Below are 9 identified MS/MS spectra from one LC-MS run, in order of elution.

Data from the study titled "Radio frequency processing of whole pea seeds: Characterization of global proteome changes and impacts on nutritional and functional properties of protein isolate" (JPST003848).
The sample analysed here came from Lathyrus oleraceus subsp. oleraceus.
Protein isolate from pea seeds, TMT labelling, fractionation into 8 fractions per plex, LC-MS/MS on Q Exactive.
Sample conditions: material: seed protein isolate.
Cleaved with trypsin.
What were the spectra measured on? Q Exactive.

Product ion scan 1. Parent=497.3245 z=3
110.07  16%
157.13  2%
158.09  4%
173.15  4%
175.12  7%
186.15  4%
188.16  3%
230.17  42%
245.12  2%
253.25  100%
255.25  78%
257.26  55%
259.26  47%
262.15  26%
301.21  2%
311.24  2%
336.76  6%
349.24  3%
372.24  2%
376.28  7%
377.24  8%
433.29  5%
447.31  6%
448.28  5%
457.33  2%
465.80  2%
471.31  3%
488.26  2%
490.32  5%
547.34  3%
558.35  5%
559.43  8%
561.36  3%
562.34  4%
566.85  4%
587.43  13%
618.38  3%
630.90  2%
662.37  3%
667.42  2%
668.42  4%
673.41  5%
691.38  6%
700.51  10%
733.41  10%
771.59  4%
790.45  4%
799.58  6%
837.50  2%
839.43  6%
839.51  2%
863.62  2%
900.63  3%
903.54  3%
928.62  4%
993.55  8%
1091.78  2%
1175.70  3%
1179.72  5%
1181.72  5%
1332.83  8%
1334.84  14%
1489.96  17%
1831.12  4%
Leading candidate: (+229.16)-K(+229.16)LVEEGK(+229.16) 0.90
Modified residues: a TMT 6/10/11-plex tag on the N-terminus, a TMT 6/10/11-plex tag on K1 and a TMT 6/10/11-plex tag on K7 | Backbone bonds with an ion: 6 of 6 | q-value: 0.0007 | Order not fixed by the main ion series: none
Explained peaks: {"intact tag": 230.17, "y1": 376.28, "y2": 433.29, "a1": 559.43, "y3": 562.34, "b1": 587.43, "y4": 691.38, "b2": 700.51, "a3": 771.59, "y5": 790.45, "b3": 799.58, "a4": 900.63, "y6": 903.54, "b4": 928.62, "parent": 1489.96}

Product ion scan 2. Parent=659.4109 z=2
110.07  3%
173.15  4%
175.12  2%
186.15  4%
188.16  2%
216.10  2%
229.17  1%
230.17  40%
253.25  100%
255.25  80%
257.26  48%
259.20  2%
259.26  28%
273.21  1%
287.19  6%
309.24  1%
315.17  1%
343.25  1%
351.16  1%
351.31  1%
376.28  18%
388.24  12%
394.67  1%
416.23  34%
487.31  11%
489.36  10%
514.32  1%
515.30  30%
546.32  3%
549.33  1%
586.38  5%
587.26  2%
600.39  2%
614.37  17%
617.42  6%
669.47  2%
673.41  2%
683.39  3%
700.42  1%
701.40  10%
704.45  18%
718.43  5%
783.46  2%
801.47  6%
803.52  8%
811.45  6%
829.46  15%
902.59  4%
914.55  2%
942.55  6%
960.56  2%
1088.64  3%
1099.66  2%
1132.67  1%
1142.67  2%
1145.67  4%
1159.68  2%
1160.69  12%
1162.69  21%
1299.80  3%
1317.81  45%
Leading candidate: (+229.16)-GEVVSQLK(+229.16) 0.99
Modified residues: a TMT 6/10/11-plex tag on the N-terminus and a TMT 6/10/11-plex tag on K8 | Backbone bonds with an ion: 7 of 7 | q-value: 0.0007 | Order not fixed by the main ion series: none
Explained peaks: {"intact tag": 230.17, "a1": 259.20, "b1": 287.19, "int VSQ": 315.17, "y1": 376.28, "a2": 388.24, "b2": 416.23, "a3": 487.31, "y2": 489.36, "b3": 515.30, "a4": 586.38, "y3-NH3": 600.39, "b4": 614.37, "y3": 617.42, "a5": 673.41, "b5-H2O": 683.39, "b5": 701.40, "y4": 704.45, "a6": 801.47, "y5": 803.52, "b6-H2O": 811.45, "b6": 829.46, "y6": 902.59, "a7": 914.55, "b7": 942.55, "parent": 1317.81}

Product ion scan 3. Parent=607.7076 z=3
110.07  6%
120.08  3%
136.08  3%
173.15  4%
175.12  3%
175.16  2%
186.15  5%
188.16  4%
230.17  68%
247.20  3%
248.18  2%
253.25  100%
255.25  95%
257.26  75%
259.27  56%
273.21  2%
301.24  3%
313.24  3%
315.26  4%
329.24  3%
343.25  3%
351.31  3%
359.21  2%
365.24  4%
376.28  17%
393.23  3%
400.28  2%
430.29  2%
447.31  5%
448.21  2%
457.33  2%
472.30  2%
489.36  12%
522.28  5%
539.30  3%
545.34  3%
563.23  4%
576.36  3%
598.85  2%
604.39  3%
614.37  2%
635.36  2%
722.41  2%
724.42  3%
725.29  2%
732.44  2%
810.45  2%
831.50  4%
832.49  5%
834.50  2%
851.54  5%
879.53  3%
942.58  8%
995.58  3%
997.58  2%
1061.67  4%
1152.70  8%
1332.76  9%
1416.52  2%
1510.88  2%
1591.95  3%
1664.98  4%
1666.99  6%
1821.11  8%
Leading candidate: (+229.16)-YEK(+229.16)PLQDLK(+229.16) 0.90
Modified residues: a TMT 6/10/11-plex tag on the N-terminus, a TMT 6/10/11-plex tag on K3 and a TMT 6/10/11-plex tag on K9 | Backbone bonds with an ion: 7 of 8 | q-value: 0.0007 | Order not fixed by the main ion series: P4-L5
Explained peaks: {"imm. Y": 136.08, "intact tag": 230.17, "a1": 365.24, "y1": 376.28, "b1": 393.23, "y2": 489.36, "b2": 522.28, "b5++": 545.34, "y3": 604.39, "y4": 732.44, "a3": 851.54, "b3": 879.53, "y6": 942.58, "b7": 1332.76, "parent": 1821.11}

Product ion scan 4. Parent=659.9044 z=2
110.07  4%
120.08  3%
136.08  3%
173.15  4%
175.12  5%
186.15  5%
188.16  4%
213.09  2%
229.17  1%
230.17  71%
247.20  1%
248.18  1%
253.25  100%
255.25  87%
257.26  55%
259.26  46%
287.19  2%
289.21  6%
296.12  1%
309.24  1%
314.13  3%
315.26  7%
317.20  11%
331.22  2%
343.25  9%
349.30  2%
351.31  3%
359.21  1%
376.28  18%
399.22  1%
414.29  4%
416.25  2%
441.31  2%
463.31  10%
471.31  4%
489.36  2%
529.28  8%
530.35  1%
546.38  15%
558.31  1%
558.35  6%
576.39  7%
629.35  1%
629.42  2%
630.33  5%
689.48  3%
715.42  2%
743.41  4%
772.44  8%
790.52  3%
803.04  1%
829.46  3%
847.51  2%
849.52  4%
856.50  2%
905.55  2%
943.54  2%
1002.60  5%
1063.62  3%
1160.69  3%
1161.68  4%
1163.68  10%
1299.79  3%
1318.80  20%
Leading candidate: (+229.16)-SPDTILSK(+229.16) 0.90
Modified residues: a TMT 6/10/11-plex tag on the N-terminus and a TMT 6/10/11-plex tag on K8 | Backbone bonds with an ion: 7 of 7 | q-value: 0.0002 | Order not fixed by the main ion series: none
Explained peaks: {"intact tag": 230.17, "a1": 289.21, "b1": 317.20, "y1": 376.28, "y2": 463.31, "b3": 529.28, "y3": 576.39, "b4": 630.33, "y4": 689.48, "a5": 715.42, "b5": 743.41, "y5": 790.52, "b6": 856.50, "y6": 905.55, "b7": 943.54, "y7": 1002.60, "parent": 1318.80}

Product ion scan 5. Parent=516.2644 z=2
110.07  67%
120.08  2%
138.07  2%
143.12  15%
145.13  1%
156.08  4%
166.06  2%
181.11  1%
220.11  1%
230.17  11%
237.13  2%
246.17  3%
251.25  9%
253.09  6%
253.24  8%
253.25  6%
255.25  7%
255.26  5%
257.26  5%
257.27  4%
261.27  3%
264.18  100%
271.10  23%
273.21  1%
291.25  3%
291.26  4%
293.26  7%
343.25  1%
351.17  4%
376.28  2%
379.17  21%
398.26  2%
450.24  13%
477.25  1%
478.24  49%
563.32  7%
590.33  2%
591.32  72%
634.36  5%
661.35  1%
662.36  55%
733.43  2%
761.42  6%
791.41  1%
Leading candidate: [+229.1629]-C[+45.9877]VLAVHD 0.90
Explained peaks: {"imm. H": 110.07, "intact tag": 230.17, "int VH": 237.13, "y2-H2O": 253.09, "y2": 271.10, "a1": 351.17, "b1": 379.17, "a2": 450.24, "b2": 478.24, "a3": 563.32, "b3": 591.32, "a4": 634.36, "b4": 662.36, "a5": 733.43, "b5": 761.42}

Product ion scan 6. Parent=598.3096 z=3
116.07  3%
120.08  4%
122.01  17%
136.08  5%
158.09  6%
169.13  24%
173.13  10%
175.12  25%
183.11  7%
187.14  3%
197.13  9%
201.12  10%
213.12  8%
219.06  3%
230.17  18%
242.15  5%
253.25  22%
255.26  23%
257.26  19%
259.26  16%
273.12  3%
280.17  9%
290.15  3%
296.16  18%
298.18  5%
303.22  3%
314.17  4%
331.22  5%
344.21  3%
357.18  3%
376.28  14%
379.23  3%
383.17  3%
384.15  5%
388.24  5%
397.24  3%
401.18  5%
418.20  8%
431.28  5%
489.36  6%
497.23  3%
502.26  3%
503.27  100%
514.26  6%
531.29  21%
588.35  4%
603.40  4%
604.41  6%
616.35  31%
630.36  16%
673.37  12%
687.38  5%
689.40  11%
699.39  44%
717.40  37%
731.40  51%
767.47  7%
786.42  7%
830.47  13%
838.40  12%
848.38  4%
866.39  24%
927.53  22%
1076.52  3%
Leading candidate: [+229.1629]-TGDLTC[+45.9877]PVTVLQDR 0.90
Explained peaks: {"y1-NH3": 158.09, "int PV-CO": 169.13, "int VT-CO": 173.13, "y1": 175.12, "int VT-H2O": 183.11, "int PV": 197.13, "int VT": 201.12, "intact tag": 230.17, "int LQ": 242.15, "y2-NH3": 273.12, "int PVT-H2O": 280.17, "y2": 290.15, "int PVT": 298.18, "a1": 303.22, "b1": 331.22, "int LQD": 357.18, "b2": 388.24, "int PVTV": 397.24, "y3-NH3": 401.18, "y3": 418.20, "b3": 503.27, "y4-NH3": 514.26, "y4": 531.29, "a4": 588.35, "b4": 616.35, "y5": 630.36, "a5": 689.40, "b5-H2O": 699.39, "b5": 717.40, "y6": 731.40, "y7": 830.47, "a6": 838.40, "b6-H2O": 848.38, "b6": 866.39, "y8": 927.53, "y9": 1076.52}

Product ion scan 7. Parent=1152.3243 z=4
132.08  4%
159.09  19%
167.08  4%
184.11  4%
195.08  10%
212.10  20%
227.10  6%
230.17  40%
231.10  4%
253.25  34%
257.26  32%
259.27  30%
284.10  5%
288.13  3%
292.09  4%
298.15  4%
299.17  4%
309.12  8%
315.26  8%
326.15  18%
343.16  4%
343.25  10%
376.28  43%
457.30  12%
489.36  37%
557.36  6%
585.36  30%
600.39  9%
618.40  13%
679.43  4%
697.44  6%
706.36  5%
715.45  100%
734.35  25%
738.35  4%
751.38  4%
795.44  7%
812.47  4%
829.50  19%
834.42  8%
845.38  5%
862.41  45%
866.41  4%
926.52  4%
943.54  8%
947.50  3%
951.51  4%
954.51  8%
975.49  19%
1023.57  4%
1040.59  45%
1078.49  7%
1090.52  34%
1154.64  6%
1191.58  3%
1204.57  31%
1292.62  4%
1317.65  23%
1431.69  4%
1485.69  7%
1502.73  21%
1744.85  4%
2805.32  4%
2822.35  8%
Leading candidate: [+229.1629]-LNQC[+45.9877]QLDNINALEPDHRVESEAGLTETWNPNNPELK[+229.1629] 0.90
Explained peaks: {"imm. W": 159.09, "int NP-CO": 184.11, "int NP": 212.10, "int EP": 227.10, "intact tag": 230.17, "int TE": 231.10, "int TW": 288.13, "int INA": 299.17, "a1": 315.26, "int NPN": 326.15, "int LDN": 343.16, "b1": 343.25, "y1": 376.28, "b2": 457.30, "y2": 489.36, "a3": 557.36, "b3": 585.36, "y3-H2O": 600.39, "y3": 618.40, "y4-H2O": 697.44, "a4": 706.36, "y4": 715.45, "b4": 734.35, "y5-NH3": 812.47, "y5": 829.50, "a5": 834.42, "b5-NH3": 845.38, "b5": 862.41, "y6-NH3": 926.52, "y6": 943.54, "a6": 947.50, "b6": 975.49, "y7-NH3": 1023.57, "y7": 1040.59, "b7": 1090.52, "y8": 1154.64, "b8": 1204.57, "b9": 1317.65, "b10": 1431.69, "b11-NH3": 1485.69, "b11": 1502.73, "b13": 1744.85, "b23-NH3": 2805.32, "b23": 2822.35}

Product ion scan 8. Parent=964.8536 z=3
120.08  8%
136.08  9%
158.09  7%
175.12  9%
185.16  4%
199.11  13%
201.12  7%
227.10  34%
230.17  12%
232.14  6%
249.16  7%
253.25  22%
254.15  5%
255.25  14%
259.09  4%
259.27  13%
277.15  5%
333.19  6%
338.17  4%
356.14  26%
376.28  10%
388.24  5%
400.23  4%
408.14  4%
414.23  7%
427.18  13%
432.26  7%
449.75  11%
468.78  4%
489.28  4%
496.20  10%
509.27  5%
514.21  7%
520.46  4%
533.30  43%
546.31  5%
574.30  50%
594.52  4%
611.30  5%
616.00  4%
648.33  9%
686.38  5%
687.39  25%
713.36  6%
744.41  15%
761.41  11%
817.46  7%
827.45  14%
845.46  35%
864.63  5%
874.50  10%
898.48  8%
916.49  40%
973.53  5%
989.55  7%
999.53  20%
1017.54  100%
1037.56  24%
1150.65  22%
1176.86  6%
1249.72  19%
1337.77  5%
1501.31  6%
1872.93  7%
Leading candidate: (+229.16)-ASGEIGTATPEEASLVIYIIDTVTGR 0.99
Modified residues: a TMT 6/10/11-plex tag on the N-terminus | Backbone bonds with an ion: 18 of 25 | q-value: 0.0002 | Order not fixed by the main ion series: A1-S2, G3-E4, P10-L15
Explained peaks: {"imm. Y": 136.08, "y1-NH3": 158.09, "y1": 175.12, "int TP": 199.11, "int SL": 201.12, "int PE": 227.10, "intact tag": 230.17, "y2": 232.14, "int IY-CO": 249.16, "int EE": 259.09, "int IY": 277.15, "y3": 333.19, "int PEE": 356.14, "b2": 388.24, "int PEEA": 427.18, "y4": 432.26, "int PEEAS": 514.21, "y5": 533.30, "a4": 546.31, "b4": 574.30, "y6": 648.33, "b5": 687.39, "b6": 744.41, "y7": 761.41, "a7": 817.46, "b7-H2O": 827.45, "b7": 845.46, "y8": 874.50, "b8-H2O": 898.48, "b8": 916.49, "a9": 989.55, "b9-H2O": 999.53, "b9": 1017.54, "y9": 1037.56, "y10": 1150.65, "y11": 1249.72}

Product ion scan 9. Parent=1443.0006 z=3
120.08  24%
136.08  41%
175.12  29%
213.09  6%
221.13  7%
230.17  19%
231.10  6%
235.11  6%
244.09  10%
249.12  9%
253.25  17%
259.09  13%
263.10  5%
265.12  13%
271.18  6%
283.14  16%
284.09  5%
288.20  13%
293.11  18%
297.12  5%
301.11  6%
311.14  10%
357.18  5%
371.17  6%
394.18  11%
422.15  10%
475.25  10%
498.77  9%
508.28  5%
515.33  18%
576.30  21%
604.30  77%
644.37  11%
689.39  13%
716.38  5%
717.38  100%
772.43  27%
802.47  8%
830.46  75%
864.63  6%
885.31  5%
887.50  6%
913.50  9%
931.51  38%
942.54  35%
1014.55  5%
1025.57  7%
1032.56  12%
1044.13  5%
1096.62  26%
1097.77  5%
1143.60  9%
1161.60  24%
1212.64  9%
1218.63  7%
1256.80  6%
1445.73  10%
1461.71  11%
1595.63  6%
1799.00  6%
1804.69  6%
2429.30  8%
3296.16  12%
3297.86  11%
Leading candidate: (+229.16)-MNELLTTEGQDFYTFYEEVYDSFDAM(+15.99)GLQENLLR 0.90
Modified residues: a TMT 6/10/11-plex tag on the N-terminus and oxidation on M26 | Backbone bonds with an ion: 15 of 33 | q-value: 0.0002 | Order not fixed by the main ion series: M1-N2, Q10-D11, F12-M26, G27-L28, N31-L32
Explained peaks: {"imm. F": 120.08, "imm. Y": 136.08, "y1": 175.12, "int TE-H2O": 213.09, "int TF-CO": 221.13, "intact tag": 230.17, "int TE": 231.10, "int SF": 235.11, "int NE": 244.09, "int TF": 249.12, "int EE": 259.09, "int DF": 263.10, "int YT": 265.12, "y2-NH3": 271.18, "int FY-CO": 283.14, "y2": 288.20, "int YE": 293.11, "int GQD": 301.11, "int FY": 311.14, "int NEL": 357.18, "int YEE": 422.15, "b2": 475.25, "y4": 515.33, "a3": 576.30, "b3": 604.30, "y5": 644.37, "a4": 689.39, "b4": 717.38, "y6": 772.43, "a5": 802.47, "b5": 830.46, "b6-H2O": 913.50, "b6": 931.51, "y8": 942.54, "b7-H2O": 1014.55, "y9-CH4SO": 1025.57, "b7": 1032.56, "y10-CH4SO": 1096.62, "b8-H2O": 1143.60, "b8": 1161.60, "b9": 1218.63, "y13-CH4SO": 1445.73, "b11": 1461.71}